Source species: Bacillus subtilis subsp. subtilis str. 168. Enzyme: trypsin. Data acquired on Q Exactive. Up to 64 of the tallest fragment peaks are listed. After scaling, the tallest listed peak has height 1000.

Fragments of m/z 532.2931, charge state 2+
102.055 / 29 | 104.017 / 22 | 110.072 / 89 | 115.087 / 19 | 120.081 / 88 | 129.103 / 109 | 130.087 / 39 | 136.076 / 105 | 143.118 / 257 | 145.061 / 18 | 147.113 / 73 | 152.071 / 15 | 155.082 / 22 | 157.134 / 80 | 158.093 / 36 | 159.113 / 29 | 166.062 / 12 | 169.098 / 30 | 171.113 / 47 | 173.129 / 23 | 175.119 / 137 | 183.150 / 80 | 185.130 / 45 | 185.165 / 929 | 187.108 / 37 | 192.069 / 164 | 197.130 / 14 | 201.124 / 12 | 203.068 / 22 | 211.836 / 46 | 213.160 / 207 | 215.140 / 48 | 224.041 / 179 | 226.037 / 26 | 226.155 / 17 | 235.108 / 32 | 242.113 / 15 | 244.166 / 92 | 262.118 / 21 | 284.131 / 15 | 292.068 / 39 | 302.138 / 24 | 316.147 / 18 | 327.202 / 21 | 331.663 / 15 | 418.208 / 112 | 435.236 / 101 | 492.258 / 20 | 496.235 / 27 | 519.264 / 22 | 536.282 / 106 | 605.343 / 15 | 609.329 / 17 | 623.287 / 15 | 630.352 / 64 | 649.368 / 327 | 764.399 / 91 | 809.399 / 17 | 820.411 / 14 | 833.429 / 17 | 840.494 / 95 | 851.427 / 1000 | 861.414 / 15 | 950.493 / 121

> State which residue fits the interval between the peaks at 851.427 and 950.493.
The peaks are 99.066 apart, matching valine (V) with residue mass 99.068.

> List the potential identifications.
- IVSDLTPYR	very high, 99%

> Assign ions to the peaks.
Imm-Y 136.08, y1-NH3 158.09, int(VS-CO) 159.11, int(VS-H2O) 169.10, y1 175.12, a2 185.17, int(VS) 187.11, int(LT-H2O) 197.13, int(SD) 203.07, b2 213.16, int(LT) 215.14, int(VSD) 302.14, y3-NH3 418.21, y3 435.24, y4 536.28, y5 649.37, y6 764.40, y7 851.43, y8 950.49

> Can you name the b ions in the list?
b2.

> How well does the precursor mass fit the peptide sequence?
The expected m/z is 532.2928, making the error +0.6 ppm.